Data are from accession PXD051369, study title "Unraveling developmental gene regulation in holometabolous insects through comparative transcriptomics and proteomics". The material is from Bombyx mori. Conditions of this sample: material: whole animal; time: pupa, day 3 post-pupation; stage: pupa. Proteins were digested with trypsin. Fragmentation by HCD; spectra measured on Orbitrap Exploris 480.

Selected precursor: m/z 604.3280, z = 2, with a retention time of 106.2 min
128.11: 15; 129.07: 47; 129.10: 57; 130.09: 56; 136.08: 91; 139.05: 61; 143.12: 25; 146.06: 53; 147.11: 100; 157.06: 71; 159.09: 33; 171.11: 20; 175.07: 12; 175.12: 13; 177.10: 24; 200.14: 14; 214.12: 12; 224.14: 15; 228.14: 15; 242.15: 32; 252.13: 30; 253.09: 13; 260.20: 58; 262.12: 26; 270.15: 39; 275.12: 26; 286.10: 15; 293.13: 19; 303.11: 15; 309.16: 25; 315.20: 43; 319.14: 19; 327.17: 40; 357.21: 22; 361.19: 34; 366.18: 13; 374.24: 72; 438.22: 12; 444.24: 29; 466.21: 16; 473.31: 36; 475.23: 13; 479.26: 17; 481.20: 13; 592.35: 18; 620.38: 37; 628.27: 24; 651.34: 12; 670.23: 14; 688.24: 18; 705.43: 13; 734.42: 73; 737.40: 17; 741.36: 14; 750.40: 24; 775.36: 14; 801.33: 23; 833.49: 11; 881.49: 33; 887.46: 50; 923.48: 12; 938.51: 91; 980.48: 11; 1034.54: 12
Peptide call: (ac)-GGLGFNFVNIK 90%
Formula: C57H86N14O15; Mass error: +1.4 ppm; Explained intensity: 61%; Cleavages seen: 9 of 10; Organism: Bombyx mori; Measured neutral mass: 1206.641 Da
Explained peaks:
ion	m/z
a2	129.07
y1-H2O	129.10
y1-NH3	130.09
b2-H2O	139.05
int(GL-CO)	143.12
y1	147.11
b2	157.06
int(GL)	171.11
int(NI-CO)	200.14
int(VN)	214.12
int(NI)	228.14
a3	242.15
b3-H2O	252.13
y2	260.20
int(FN)	262.12
b3	270.15
b4-H2O	309.16
int(GFN)	319.14
b4	327.17
y3-NH3	357.21
int(NFV)	361.19
y3	374.24
int(GFNF)	466.21
y4	473.31
int(NFVN)	475.23
y5	620.38
y6	734.42
y7	881.49
y8	938.51